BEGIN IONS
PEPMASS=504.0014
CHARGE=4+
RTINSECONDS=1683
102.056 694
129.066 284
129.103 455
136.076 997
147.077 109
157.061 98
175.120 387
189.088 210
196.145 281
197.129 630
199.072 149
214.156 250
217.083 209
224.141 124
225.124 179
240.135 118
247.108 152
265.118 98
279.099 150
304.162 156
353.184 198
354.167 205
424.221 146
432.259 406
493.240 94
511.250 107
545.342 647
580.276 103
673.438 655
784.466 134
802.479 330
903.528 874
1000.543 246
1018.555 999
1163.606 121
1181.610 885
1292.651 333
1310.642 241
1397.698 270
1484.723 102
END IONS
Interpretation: QIEASSSEYDTEKLKER [99%]
Chemical formula: C84H137N23O34
Backbone bonds with an ion: 11 of 16
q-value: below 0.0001
From protein: Chaperonin GroEL (groL, A0A0B7GQ81)
Peaks accounted for: y8 = 1018.555; immonium Y = 136.076; y9 = 1181.610; y7 = 903.528; immonium E = 102.056; y5 = 673.438; y4 = 545.342; y3 = 432.259; y1 = 175.120; y10-H2O = 1292.651; y6 = 802.479; y11 = 1397.698; a2 = 214.156; y8-H2O = 1000.543; internal-SE-CO = 189.088; internal-SE = 217.083; b3-NH3 = 354.167; b3-H2O = 353.184; b2-NH3 = 225.124; y2 = 304.162; internal-YD = 279.099; internal-SE-H2O = 199.072; b4-H2O = 424.221; y6-H2O = 784.466; b2-H2O = 224.141; y9-H2O = 1163.606; b5-H2O = 511.250; y12 = 1484.723

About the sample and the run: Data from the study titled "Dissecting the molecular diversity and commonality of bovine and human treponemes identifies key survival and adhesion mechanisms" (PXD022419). Sample conditions: material: cell pellet. Enzyme: trypsin. MS/MS acquired on Q Exactive.